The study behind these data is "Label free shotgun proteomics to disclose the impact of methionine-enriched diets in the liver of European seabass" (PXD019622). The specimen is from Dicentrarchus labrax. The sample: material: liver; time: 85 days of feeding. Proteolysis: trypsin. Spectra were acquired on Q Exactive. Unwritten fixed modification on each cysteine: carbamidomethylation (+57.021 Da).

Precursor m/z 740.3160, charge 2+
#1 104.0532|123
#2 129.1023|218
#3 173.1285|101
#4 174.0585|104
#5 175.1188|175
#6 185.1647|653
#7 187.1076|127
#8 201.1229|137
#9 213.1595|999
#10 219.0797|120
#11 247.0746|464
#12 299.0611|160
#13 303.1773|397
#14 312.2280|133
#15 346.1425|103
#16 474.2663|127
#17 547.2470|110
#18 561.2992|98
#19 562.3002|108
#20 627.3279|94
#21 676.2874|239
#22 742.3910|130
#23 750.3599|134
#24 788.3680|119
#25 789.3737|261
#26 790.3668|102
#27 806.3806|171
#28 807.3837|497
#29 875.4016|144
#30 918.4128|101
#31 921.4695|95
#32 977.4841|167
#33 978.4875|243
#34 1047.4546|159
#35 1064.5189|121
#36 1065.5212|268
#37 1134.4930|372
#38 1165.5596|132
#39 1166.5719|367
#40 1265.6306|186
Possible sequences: {"MDVSEELEEDQR": "99%"}
Modifications: none; Chemical formula: C58H94N16O27S; Monoisotopic mass: 1478.6195 Da; Precursor error: -1.4 ppm; Bonds covered: 9 of 11; Protein: Translocation protein SEC63 homolog (sec63, A0A8C4DXC7); Protein positions: 312-323; Species: Dicentrarchus labrax; Precursor neutral mass: 1478.617 Da
Annotated peaks: {"104.05": "Imm-M", "175.12": "y1", "219.08": "a2", "247.07": "b2", "303.18": "y2", "346.14": "b3", "547.25": "y4", "676.29": "y5", "789.37": "y6", "918.41": "y7", "1047.45": "y8", "1134.49": "y9"}